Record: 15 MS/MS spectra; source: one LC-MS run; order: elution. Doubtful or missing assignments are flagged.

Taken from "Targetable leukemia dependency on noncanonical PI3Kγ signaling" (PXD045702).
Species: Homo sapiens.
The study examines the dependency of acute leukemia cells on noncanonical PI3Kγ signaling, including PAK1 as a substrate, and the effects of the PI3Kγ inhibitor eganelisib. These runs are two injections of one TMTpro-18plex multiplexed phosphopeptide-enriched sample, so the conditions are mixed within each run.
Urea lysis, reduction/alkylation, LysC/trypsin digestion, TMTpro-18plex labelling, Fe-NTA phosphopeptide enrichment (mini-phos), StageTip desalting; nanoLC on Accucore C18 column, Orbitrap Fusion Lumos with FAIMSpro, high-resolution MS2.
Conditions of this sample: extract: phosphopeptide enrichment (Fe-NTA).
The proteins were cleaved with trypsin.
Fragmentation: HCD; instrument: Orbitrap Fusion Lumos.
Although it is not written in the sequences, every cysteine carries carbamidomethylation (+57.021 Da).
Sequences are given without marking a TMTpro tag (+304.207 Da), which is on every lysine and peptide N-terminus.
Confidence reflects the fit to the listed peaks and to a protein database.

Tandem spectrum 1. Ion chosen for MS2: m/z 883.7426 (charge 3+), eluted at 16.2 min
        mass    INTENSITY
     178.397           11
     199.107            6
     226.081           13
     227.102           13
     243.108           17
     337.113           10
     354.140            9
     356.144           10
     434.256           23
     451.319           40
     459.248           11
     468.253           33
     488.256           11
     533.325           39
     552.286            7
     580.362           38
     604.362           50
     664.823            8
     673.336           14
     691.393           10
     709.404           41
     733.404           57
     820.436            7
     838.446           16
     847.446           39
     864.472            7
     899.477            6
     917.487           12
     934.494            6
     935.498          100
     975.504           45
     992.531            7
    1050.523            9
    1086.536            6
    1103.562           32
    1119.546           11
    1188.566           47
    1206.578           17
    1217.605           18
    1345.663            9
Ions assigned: y1 +K (451.319), y2 +E (580.362), y3 +E (709.404), y4 +E (838.446), y5 +P (935.498), y5^2 (468.253), y6 +D (1050.523), b1 +E (434.256), b2 +V (533.325), b3 +A (604.362), b4 +E (733.404), b5 +N (847.446), b6 +Q (975.504), b7 +Q (1103.562), b8 +N (1217.605), b9 +Q (1345.663), y3-H2O (691.393), y4-H2O (820.436), y5-H2O (917.487), y5-H2O^2 (459.248), y7-H3PO4 (1119.546), y8-H3PO4 (1206.578), b7-NH3 (1086.536), int(PE-CO) (199.107), int(PE) (227.102), int(NQ) (243.108), int(PEE) (356.144)
Peptide call: EVAENQQNQSS[Phospho]DPEEEK - probable; or EVAENQQNQS[Phospho]SDPEEEK - outside chance
Monoisotopic mass: 2648.2100 Da; Share of listed intensity explained: 82%; Backbone bonds with an ion: 15 of 16; Species: Homo sapiens

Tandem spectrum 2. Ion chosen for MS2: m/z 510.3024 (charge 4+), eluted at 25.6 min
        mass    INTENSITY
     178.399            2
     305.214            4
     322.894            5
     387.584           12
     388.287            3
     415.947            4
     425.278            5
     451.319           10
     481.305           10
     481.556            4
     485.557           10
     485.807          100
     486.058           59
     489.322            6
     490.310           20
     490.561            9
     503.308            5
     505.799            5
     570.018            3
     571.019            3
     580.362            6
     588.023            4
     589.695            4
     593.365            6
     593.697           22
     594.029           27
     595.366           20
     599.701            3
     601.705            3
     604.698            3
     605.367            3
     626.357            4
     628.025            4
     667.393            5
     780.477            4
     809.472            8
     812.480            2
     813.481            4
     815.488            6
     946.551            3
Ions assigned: y1 +K (451.319), y2 +E (580.362), y3 +S (667.393), y4 +L (780.477), y6-H3PO4 (946.551), b3-NH3^2 (489.322), p-H3PO4^4 (485.807), p-H2O^4 (505.799), whole tag (305.214), p-H3PO4^4 isotope (486.058)
Peptide call: TRKPS[Phospho]LSEK - favoured; or T[Phospho]RKPSLSEK - outside chance
Species: Homo sapiens

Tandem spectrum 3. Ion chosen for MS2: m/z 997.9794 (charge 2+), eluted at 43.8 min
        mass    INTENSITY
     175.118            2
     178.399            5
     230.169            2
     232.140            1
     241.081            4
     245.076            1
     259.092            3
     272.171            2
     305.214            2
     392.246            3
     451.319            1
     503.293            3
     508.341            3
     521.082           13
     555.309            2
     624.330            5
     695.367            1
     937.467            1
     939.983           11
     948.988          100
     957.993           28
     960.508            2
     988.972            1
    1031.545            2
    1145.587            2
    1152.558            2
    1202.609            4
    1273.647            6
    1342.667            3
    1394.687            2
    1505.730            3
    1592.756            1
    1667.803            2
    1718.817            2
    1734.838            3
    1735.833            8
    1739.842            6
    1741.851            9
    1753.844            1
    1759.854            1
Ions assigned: y1 +R (175.118), y4 +QLS (503.293), y8 (960.508), y9 +A (1031.545), y10 +N (1145.587), y11 +G (1202.609), y12 +A (1273.647), b1 +S (392.246), b2 +Y (555.309), y13-H3PO4 (1342.667), y14-H3PO4 (1505.730), b3-H3PO4 (624.330), b4-H3PO4 (695.367), b7-H3PO4 (937.467), b9-H3PO4 (1152.558), b11-H3PO4 (1394.687), p-H3PO4^2 (948.988), p-H2O^2 (988.972), whole tag (305.214)
Peptide call: SYS[Phospho]AGNASQLEQLSR - secure
Monoisotopic mass: 1993.9431 Da; Share of listed intensity explained: 57%; Backbone bonds with an ion: 9 of 14; Species: Homo sapiens

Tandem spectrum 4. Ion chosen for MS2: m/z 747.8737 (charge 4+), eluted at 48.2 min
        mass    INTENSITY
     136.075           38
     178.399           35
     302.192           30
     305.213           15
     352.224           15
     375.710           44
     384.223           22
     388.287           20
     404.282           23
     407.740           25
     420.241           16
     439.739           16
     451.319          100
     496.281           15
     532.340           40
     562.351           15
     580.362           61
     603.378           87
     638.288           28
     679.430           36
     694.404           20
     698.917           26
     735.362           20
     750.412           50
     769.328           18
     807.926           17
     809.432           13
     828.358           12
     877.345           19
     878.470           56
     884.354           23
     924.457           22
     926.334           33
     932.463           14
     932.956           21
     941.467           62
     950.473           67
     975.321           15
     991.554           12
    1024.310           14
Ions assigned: y1 +K (451.319), y2 +E (580.362), y3 +N (694.404), y4 +D (809.432), y5 +D (924.457), y8^2 +KEE (807.926), b1 +V (404.282), b2 +Q (532.340), b3 +A (603.378), b4 +M[Oxidation] (750.412), b5 +Q (878.470), b6 +I (991.554), y2-H2O (562.351), y11-H3PO4^2 (950.473), whole tag (305.213)
Peptide call: VQAM[Oxidation]QISS[Phospho]EKEEDDNEK - favoured; or VQAM[Oxidation]QIS[Phospho]SEKEEDDNEK - outside chance
Species: Homo sapiens

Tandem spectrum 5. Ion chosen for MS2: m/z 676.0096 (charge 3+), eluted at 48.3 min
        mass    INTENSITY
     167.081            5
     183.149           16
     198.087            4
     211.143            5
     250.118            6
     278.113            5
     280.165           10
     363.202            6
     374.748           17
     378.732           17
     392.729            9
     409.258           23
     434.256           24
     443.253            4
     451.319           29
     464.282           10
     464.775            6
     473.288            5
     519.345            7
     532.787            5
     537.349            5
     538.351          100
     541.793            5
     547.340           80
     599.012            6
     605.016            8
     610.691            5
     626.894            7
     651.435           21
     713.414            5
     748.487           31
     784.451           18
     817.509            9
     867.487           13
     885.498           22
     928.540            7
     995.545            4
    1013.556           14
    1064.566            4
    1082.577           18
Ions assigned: y1 +K (451.319), y2 +S (538.351), y3 +I (651.435), y4 +P (748.487), y4^2 (374.748), b1 +E (434.256), b2 +I (547.340), y5-H3PO4 (817.509), y5-H3PO4^2 (409.258), y6-H3PO4^2 (473.288), b4-H3PO4 (713.414), b5-H3PO4 (784.451), b6-H3PO4 (885.498), b7-H3PO4 (1013.556), a2 (519.345), int(IP-CO) (183.149), int(IP) (211.143)
Peptide call: EIPS[Phospho]ATQS[Phospho]PISK - probable
Monoisotopic mass: 2025.0082 Da; Share of listed intensity explained: 71%; Backbone bonds with an ion: 6 of 11; Species: Homo sapiens

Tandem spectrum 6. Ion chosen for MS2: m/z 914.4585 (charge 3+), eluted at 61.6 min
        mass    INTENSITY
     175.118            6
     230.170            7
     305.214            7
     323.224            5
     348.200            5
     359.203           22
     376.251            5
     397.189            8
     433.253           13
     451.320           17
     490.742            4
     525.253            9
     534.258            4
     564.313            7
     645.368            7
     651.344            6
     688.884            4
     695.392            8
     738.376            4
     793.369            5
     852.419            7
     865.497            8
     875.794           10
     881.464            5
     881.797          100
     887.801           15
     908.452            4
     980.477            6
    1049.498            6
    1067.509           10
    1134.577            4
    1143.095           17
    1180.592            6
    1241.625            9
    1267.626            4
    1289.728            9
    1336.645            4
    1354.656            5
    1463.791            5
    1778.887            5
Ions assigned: y1 +R (175.118), y3 +PS (359.203), y6 +PRT[Phospho] (793.369), y6^2 (397.189), b1 +A (376.251), b3 +GM (564.313), b4 +S (651.344), b5 +S (738.376), b6 +N (852.419), b7 +Q (980.477), b8 +S (1067.509), b9 +I (1180.592), b10 +S (1267.626), b11 +S (1354.656), b15 (1778.887), y6-H3PO4 (695.392), y6-H3PO4^2 (348.200), y8-H3PO4 (865.497), y8-H3PO4^2 (433.253), y12-H3PO4 (1289.728), y12-H3PO4^2 (645.368), y13-H3PO4^2 (688.884), y14-H3PO4 (1463.791), y22-H3PO4^2 (1134.577), b8-H2O (1049.498), b11-H2O (1336.645), b20-H3PO4^2 (1143.095), p-H3PO4^3 (881.797), p-H2O^3 (908.452), whole tag (305.214)
Peptide call: AGMSSNQSISSPVLDAVPRT[Phospho]PSR - secure
Monoisotopic mass: 2740.3540 Da; Share of listed intensity explained: 78%; Backbone bonds with an ion: 14 of 22; Species: Homo sapiens

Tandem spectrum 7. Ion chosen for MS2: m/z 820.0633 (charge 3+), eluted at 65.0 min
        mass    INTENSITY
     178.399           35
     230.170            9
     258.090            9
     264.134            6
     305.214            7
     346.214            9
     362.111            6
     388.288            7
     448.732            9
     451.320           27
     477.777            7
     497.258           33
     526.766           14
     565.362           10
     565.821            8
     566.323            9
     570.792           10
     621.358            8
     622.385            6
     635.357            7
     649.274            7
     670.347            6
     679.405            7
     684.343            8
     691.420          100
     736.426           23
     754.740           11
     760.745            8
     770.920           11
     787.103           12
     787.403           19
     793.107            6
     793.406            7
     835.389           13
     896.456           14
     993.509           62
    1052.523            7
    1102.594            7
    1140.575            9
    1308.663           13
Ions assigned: y1 +K (451.320), y3 +GG (565.362), y4 +G (622.385), y5 +G (679.405), y6 +G (736.426), y7 +C (896.456), y7^2 (448.732), y8 +P (993.509), y8^2 (497.258), y9 +F (1140.575), y9^2 (570.792), y11 +PA (1308.663), y14^2 +PPS[Phospho] (835.389), b3-H3PO4 (691.420), b3-H3PO4^2 (346.214), b6-H3PO4 (1052.523), b6-H3PO4^2 (526.766), b9-H3PO4^2 (684.343), p-H3PO4^3 (787.403), int(PC) (258.090), int(PPS[Phospho]) (362.111), whole tag (305.214)
Peptide call: RFT[Phospho]PPS[Phospho]PAFPCGGGGGK - secure
Monoisotopic mass: 2457.1563 Da; Share of listed intensity explained: 71%; Backbone bonds with an ion: 10 of 16; Species: Homo sapiens

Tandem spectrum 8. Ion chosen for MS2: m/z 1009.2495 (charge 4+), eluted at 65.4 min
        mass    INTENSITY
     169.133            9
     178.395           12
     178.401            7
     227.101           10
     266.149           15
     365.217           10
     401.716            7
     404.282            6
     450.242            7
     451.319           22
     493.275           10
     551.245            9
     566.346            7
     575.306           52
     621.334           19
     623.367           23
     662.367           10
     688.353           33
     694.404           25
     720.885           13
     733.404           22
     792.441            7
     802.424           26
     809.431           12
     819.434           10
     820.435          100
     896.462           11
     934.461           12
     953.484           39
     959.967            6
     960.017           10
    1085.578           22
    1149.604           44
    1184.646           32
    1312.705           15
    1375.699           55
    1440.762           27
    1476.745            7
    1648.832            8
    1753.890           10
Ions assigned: y1 +K (451.319), y2 +D (566.346), y3 +G (623.367), y4 +A (694.404), y5 +D (809.431), y6 +S (896.462), y7 +G (953.484), y9 +PV (1149.604), y9^2 (575.306), y11 +PE (1375.699), y11^2 (688.353), y12 +T (1476.745), y14 +AT (1648.832), b1 +V (404.282), b3 +EE (662.367), b4 +A (733.404), b5 +S (820.435), b8 +PPA (1085.578), b9 +V (1184.646), b10 +Q (1312.705), b11 +Q (1440.762), b14 +PTD (1753.890), b5-H2O (802.424), a5 (792.441), int(PE) (227.101), int(PPA) (266.149), int(PPAV) (365.217), int(PPAVQ) (493.275), int(PPAVQQ) (621.334)
Peptide call: VEEASPPAVQQPTDPAS[Phospho]PTVATTPEPVGSDAGDK - probable; or VEEASPPAVQQPTDPASPT[Phospho]VATTPEPVGSDAGDK - outside chance
Monoisotopic mass: 4032.9702 Da; Share of listed intensity explained: 87%; Backbone bonds with an ion: 20 of 33; Species: Homo sapiens

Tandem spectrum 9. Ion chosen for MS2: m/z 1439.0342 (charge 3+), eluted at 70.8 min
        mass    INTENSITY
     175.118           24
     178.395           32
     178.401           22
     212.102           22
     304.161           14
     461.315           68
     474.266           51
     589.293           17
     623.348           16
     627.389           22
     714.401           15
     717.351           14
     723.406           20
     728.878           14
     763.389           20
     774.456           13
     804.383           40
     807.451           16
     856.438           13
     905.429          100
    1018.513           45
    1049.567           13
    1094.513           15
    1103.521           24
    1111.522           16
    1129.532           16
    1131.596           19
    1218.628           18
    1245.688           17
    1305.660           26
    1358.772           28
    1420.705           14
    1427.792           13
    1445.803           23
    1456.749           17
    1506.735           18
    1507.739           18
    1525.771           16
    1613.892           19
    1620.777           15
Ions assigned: y1 +R (175.118), y2 +E (304.161), y4 +AV (474.266), y5 +D (589.293), y6 +Q (717.351), y7 +S (804.383), y8 +T (905.429), y9 +I (1018.513), y10 +L (1131.596), y11 +S (1218.628), y12 +S (1305.660), y14 +SN (1506.735), y15 +N (1620.777), b1 +R (461.315), b10 (1456.749), b10^2 (728.878), b13^2 +SPA (856.438), y21-NH3^2 (1094.513), b3-H3PO4 (627.389), b4-H3PO4 (774.456), b7-H3PO4 (1049.567), b7-H2O (1129.532), b9-H3PO4 (1245.688), b9-H3PO4^2 (623.348), b10-H3PO4 (1358.772), b11-H3PO4 (1445.803), b11-H2O (1525.771), b11-H3PO4^2 (723.406), b11-H2O^2 (763.389), b13-H3PO4 (1613.892), b13-H3PO4^2 (807.451), int(PN) (212.102), y14 isotope (1507.739)
Peptide call: RPS[Phospho]FSSTPVISPAPNSTPANSNTNSNSSLITSQDAVER - favoured; or RPSFSST[Phospho]PVISPAPNSTPANSNTNSNSSLITSQDAVER - outside chance; or RPSFS[Phospho]STPVISPAPNSTPANSNTNSNSSLITSQDAVER - outside chance; or RPSFSS[Phospho]TPVISPAPNSTPANSNTNSNSSLITSQDAVER - outside chance
Species: Homo sapiens

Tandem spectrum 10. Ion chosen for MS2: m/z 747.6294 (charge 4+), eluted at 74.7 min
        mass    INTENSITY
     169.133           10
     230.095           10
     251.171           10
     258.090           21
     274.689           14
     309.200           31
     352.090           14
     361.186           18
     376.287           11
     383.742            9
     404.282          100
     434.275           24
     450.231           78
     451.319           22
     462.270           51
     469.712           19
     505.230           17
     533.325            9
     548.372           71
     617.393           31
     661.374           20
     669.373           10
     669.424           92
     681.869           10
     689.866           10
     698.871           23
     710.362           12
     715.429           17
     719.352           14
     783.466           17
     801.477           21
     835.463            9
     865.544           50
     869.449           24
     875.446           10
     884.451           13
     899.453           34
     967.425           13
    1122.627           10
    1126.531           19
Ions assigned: y1 +K (451.319), y2 +P (548.372), y2^2 (274.689), y5 +PSS[Phospho] (899.453), y5^2 (450.231), b1 +V (404.282), b4 +PPA (669.424), b6 +PV (865.544), b8 +PC (1122.627), y3-H3PO4 (617.393), y3-H3PO4^2 (309.200), y5-H3PO4 (801.477), y15-H3PO4^2 (884.451), a1 (376.287), int(PC-CO) (230.095), int(PC) (258.090), int(PSS[Phospho]) (352.090), int(PPAPV) (462.270)
Peptide call: VPPAPVPCPPPS[Phospho]PGPSAVPSS[Phospho]PK - favoured; or VPPAPVPCPPPSPGPS[Phospho]AVPSS[Phospho]PK - outside chance
Species: Homo sapiens

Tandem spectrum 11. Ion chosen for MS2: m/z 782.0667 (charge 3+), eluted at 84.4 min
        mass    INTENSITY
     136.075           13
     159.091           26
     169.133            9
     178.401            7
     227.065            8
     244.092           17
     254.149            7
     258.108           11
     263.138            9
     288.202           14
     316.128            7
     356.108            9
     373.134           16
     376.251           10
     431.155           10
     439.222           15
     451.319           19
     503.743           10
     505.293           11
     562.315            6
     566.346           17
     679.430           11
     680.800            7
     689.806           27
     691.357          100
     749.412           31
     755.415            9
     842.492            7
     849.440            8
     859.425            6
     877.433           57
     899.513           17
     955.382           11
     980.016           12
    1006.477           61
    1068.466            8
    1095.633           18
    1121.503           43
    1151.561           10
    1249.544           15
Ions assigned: y1 +K (451.319), y2 +D (566.346), y3 +L (679.430), y4 +Y (842.492), y5 +G (899.513), y7 +PV (1095.633), b9 (1249.544), b7-H2O (955.382), b8-H2O (1068.466), b9-H3PO4 (1151.561), int(PVG) (254.149), imm Y (136.075)
Peptide call: GS[Phospho]GQGDSLYPVGYLDK - uncertain; or GSGQGDS[Phospho]LYPVGYLDK - uncertain
Species: Homo sapiens

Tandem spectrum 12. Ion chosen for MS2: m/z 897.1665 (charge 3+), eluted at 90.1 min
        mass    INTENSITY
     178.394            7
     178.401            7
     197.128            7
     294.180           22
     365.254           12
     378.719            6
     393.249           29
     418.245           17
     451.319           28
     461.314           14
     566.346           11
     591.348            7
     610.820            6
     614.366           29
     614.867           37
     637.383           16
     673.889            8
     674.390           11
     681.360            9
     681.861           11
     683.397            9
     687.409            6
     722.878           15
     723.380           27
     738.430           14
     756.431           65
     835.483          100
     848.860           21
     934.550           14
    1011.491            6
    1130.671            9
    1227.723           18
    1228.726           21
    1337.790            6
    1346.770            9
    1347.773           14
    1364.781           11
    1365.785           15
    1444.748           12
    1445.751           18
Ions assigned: y1 +K (451.319), y2 +D (566.346), y3 +A (637.383), y4 +T (738.430), y5 +P (835.483), y5^2 (418.245), y6 +V (934.550), y8 +PV (1130.671), y9 +P (1227.723), y9^2 (614.366), b1 +R (461.314), b3 +PE (687.409), b9^2 (681.360), b4-H3PO4 (756.431), b4-H3PO4^2 (378.719), b10-H3PO4 (1364.781), b10-H2O (1444.748), b10-H2O^2 (722.878), int(PV) (197.128), int(PPV) (294.180), int(PPVV) (393.249), int(PPVVPT) (591.348), y9^2 isotope (614.867), b9^2 isotope (681.861), y9 isotope (1228.726), b10-H3PO4 isotope (1365.785), b10-H2O isotope (1445.751)
Peptide call: RPES[Phospho]PPSILTPPVVPTADK - secure
Monoisotopic mass: 2688.4749 Da; Share of listed intensity explained: 80%; Backbone bonds with an ion: 11 of 18; Species: Homo sapiens

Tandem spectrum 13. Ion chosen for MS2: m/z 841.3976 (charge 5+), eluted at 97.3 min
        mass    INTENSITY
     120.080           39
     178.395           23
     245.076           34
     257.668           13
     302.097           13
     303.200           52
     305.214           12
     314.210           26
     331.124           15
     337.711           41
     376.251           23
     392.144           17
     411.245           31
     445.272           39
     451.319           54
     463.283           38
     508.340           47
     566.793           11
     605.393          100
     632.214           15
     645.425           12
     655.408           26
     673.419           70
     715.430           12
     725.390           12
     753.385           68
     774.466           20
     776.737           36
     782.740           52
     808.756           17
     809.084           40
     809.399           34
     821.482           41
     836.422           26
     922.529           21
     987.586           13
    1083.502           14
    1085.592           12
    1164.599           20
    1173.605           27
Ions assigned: y1 +K (451.319), y2 +G (508.340), y3 +P (605.393), y3^2 (303.200), b1 +A (376.251), b4 +S[Phospho]PI (753.385), b7 +TND (1083.502), y4-H3PO4^2 (337.711), y5-H3PO4 (821.482), y5-H3PO4^2 (411.245), y6-H3PO4 (922.529), y7-H3PO4 (1085.592), y16-H3PO4^2 (1173.605), b2-H3PO4 (445.272), b4-H3PO4 (655.408), b5-H2O (836.422), a4 (725.390), int(ED) (245.076), int(DGE) (302.097), int(TND) (331.124), int(DEF) (392.144), imm F (120.080), whole tag (305.214)
Peptide call: AS[Phospho]PITNDGEDEFVPSDGLDKDEYTFS[Phospho]PGK - probable
Monoisotopic mass: 4201.9479 Da; Share of listed intensity explained: 63%; Backbone bonds with an ion: 6 of 28; Species: Homo sapiens

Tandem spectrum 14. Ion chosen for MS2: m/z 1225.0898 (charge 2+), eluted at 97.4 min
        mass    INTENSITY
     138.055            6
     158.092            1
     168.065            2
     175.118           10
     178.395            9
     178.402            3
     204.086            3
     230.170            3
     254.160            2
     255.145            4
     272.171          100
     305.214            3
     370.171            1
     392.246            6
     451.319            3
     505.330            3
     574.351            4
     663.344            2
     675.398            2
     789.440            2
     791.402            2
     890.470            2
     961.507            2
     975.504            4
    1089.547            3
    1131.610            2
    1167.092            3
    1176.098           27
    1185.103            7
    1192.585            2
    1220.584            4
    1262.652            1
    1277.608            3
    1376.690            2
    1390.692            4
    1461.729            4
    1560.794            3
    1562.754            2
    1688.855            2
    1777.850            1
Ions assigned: y1 +R (175.118), y2 +P (272.171), y5 +YLD (663.344), y6 +Q (791.402), y7 +V (890.470), y8 +A (961.507), y10 +GL (1131.610), y11 +M (1262.652), y12 +N (1376.690), y14 +GE (1562.754), y16 +TN (1777.850), b1 +S (392.246), b2 +L (505.330), y1-NH3 (158.092), y2-H2O (254.160), y2-NH3 (255.145), y3-NH3 (370.171), b3-H3PO4 (574.351), b4-H3PO4 (675.398), b5-H3PO4 (789.440), b7-H3PO4 (975.504), b8-H3PO4 (1089.547), b9-H3PO4 (1220.584), b10-H3PO4 (1277.608), b11-H3PO4 (1390.692), b12-H3PO4 (1461.729), b13-H3PO4 (1560.794), b14-H3PO4 (1688.855), p-H3PO4^2 (1176.098), whole tag (305.214)
Peptide call: SLS[Phospho]TNGENMGLAVQYLDPR - secure
Monoisotopic mass: 2448.1681 Da; Share of listed intensity explained: 84%; Backbone bonds with an ion: 13 of 18; Species: Homo sapiens

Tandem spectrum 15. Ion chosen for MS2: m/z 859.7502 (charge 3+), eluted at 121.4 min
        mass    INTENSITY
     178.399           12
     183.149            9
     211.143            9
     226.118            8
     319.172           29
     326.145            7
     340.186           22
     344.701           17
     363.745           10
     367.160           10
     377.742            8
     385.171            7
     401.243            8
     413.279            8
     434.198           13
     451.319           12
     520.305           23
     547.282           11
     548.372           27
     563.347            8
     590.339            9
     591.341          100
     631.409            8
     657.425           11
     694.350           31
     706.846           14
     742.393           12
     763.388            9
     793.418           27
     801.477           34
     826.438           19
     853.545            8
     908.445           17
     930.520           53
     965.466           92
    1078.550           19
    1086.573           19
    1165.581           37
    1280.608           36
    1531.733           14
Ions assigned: y3 +SGR (319.172), y4 +D (434.198), y5 +L (547.282), y6 +F (694.350), y7 +V (793.418), y8 +D (908.445), y9 +G (965.466), y10 +L (1078.550), y11 +S (1165.581), y12 +D (1280.608), b2 +SQ (520.305), b3 +A (591.341), b5 +PL (801.477), b6 +E (930.520), b8-H3PO4 (1086.573), a3 (563.347), int(PL-CO) (183.149), int(PL) (211.143), int(PLE) (340.186)
Peptide call: SQAPLESS[Phospho]LDSLGDVFLDSGR - uncertain; or SQAPLES[Phospho]SLDSLGDVFLDSGR - uncertain
Species: Homo sapiens